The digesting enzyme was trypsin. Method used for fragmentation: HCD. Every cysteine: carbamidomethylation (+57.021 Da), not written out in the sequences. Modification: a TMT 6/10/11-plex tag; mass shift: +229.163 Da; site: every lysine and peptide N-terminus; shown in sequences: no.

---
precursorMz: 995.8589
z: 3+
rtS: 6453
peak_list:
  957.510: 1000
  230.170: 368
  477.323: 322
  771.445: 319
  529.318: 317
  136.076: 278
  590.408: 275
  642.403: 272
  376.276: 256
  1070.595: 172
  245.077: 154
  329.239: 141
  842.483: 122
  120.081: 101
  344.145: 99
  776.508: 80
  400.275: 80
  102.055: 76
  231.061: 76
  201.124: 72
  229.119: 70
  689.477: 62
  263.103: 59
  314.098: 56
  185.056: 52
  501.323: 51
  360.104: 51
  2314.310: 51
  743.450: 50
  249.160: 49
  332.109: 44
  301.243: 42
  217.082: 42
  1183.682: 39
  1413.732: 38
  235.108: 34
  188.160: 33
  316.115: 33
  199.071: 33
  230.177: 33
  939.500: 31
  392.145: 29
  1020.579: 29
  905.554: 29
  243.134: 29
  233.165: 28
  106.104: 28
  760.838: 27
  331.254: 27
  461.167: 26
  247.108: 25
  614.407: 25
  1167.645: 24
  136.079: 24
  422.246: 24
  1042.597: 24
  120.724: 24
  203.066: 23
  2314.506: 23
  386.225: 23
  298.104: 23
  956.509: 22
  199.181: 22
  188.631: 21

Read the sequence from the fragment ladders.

For the precursor at m/z 995.8589 in charge state 3+, the neutral mass is 2984.555 Da.

y series, reading in from the C-terminus, initial value water plus a proton (19.018):
y1 376.276: +357.258 = K(+229.16)
y2 477.323: +101.047 = T
y3 590.408: +113.085 = L/I
y4 689.477: +99.069 = V
y5 776.508: +87.031 = S
y6 905.554: +129.046 = E
y7 1020.579: +115.025 = D
y8 1167.645: +147.066 = F
From the last y ion to the intact peptide (MH+): 1817.92 = an open gap

b ladder (N-terminus first), start = proton (1.007):
b1 329.239: +328.232 = V with the terminal +229.16
b2 400.275: +71.036 = A
b3 529.318: +129.043 = E
b4 642.403: +113.085 = L/I
b5 771.445: +129.042 = E
b6 842.483: +71.038 = A
b7 957.510: +115.027 = D
b8 1070.595: +113.085 = L/I
b9 1183.682: +113.087 = L/I
b11 1413.732: +230.050 = maybe D + D

b 1413.732 plus y 1167.645 differs from the neutral mass plus two protons by 405.19 = an open gap

From these steps alone: VAELEADLL[gap 230.050][gap 405.19]FDESVLTK. Leu and Ile weigh the same, so both are written L.

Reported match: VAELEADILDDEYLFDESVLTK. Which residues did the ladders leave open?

230.050 Da is DD, whose residues add up to 230.054.
405.19 Da is EYL, whose residues add up to 405.190.
Peptide mass: 2984.552 Da (calculated).

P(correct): 99%
Matched peaks: 376.276: y1+ +K; 477.323: y2+ +T; 590.408: y3+ +L; 689.477: y4+ +V; 776.508: y5+ +S; 905.554: y6+ +E; 1020.579: y7+ +D; 1167.645: y8+ +F; 329.239: b1+ +V; 400.275: b2+ +A; 529.318: b3+ +E; 642.403: b4+ +L; 771.445: b5+ +E; 842.483: b6+ +A; 957.510: b7+ +D; 1070.595: b8+ +I; 1183.682: b9+ +L; 1413.732: b11+ +DD; 939.500: b7-H2O+; 301.243: a1+; 501.323: a3+; 614.407: a4+; 743.450: a5+; 1042.597: a8+; 199.071: internal ES-H2O; 201.124: internal DI-CO; 203.066: internal DD-CO; 217.082: internal ES; 229.119: internal DI; 231.061: internal DD; 235.108: internal FD-CO; 243.134: internal EL; 245.077: internal DE; 263.103: internal FD; 298.104: internal EAD-H2O; 314.098: internal DES-H2O; 316.115: internal EAD; 332.109: internal DES; 344.145: internal LDD; 360.104: internal DDE; 392.145: internal FDE; 102.055: E immonium; 120.081: F immonium; 136.076: Y immonium; 230.170: tag ion